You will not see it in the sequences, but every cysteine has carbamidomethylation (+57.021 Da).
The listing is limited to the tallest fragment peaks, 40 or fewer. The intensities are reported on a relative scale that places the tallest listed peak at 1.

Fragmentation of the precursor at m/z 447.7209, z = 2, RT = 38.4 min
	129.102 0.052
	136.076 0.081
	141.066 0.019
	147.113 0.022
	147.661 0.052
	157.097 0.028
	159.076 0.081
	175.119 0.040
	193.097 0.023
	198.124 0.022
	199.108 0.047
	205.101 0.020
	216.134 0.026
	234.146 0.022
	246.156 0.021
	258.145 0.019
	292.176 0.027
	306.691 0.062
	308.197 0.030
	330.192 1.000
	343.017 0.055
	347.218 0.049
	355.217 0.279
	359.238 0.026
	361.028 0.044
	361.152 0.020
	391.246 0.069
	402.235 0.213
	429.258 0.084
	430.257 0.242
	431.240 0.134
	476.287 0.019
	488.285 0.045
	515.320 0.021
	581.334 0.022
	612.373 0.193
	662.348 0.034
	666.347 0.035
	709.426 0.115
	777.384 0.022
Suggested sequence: EGGYELAR
Conf.: 90%
Alternative assignments: nothing close
Theoretical neutral mass: 893.4243 Da; From protein: Putative HTH-type transcriptional regulator Rv1287 (Rv1287, P9WME3); Organism: Mycobacterium tuberculosis
Explained peaks:
| m/z | ion |
|---|---|
| 136.076 | Imm-Y |
| 159.076 | a2 |
| 175.119 | y1 |
| 246.156 | y2 |
| 359.238 | y3 |
| 488.285 | y4 |
Likely also present: DAPPLPASK (2+, m/z 448.25): y1 147.113, y2 234.146, y4 402.235, y5 515.320, y6 612.373, b7 662.348, y7 709.426

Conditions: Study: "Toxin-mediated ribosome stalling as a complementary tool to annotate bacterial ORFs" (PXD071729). Sample source (organism): Mycobacterium tuberculosis H37Rv. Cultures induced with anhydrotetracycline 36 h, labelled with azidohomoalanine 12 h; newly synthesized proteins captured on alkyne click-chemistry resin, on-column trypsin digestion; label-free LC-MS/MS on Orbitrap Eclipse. Protein digestion was performed with trypsin. Acquisition instrument: Orbitrap Eclipse.